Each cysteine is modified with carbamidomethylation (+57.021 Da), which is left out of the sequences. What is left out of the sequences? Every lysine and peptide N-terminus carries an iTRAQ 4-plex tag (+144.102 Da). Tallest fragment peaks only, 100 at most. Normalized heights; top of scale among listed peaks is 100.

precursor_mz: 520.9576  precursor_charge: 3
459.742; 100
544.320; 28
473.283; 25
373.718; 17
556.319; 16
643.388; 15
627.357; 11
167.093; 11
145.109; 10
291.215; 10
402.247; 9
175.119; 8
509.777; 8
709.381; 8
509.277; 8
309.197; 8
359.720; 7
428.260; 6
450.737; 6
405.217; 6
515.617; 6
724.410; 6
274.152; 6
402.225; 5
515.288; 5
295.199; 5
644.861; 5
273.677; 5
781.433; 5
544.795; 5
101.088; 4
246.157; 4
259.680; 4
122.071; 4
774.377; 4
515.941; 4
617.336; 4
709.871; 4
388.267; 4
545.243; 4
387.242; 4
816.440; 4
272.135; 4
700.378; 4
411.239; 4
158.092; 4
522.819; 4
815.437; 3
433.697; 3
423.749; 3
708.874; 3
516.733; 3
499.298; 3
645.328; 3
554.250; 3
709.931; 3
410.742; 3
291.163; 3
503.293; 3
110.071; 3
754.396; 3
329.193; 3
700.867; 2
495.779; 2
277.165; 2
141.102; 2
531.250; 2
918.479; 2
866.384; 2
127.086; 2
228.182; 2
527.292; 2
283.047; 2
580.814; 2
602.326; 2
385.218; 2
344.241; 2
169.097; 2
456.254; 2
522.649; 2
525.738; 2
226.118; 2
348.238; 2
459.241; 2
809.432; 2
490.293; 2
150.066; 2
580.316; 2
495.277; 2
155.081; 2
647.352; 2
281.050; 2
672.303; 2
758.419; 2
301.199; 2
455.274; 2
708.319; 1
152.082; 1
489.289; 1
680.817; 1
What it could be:
1. EKAEGDVAALNR (99%)
Theoretical neutral mass: 1559.8511 Da | Precursor error: -0.1 ppm | Matched intensity: 54% | Backbone bonds with an ion: 10 of 11 | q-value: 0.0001 | Species: Homo sapiens | Residues whose order the peaks leave open: L10-N11
Peak assignments: cleaved tag at 145.109 | y1-NH3+ at 158.092 | y1+ at 175.119 | a1+ at 246.157 | y2-NH3+ at 272.135 | b2++ at 273.677 | b1+ at 274.152 | b3++ at 309.197 | internal-KA at 344.241 | b4++ at 373.718 | y3-NH3+ at 385.218 | b5++ at 402.225 | y3+ at 402.247 | b6-H2O++ at 450.737 | y4-H2O+ at 455.274 | y4-NH3+ at 456.254 | b6++ at 459.742 | y4+ at 473.283 | b7++ at 509.277 | b7++ 13C at 509.777 | y5-NH3+ at 527.292 | y5+ at 544.320 | b8++ at 544.795 | b9++ at 580.316 | b9++ 13C at 580.814 | y6+ at 643.388 | y7+ at 758.419 | y8+ at 815.437 | y8+ 13C at 816.440 | b6+ at 918.479

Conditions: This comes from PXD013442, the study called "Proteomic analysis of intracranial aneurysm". Material from Homo sapiens was analysed. Sample conditions: material: brain vessel tissue; groups in itraq mix: control and three intracranial aneurysm subgroups (pooled). Proteins were digested with trypsin. Spectra were acquired by HCD fragmentation; the instrument was LTQ Orbitrap.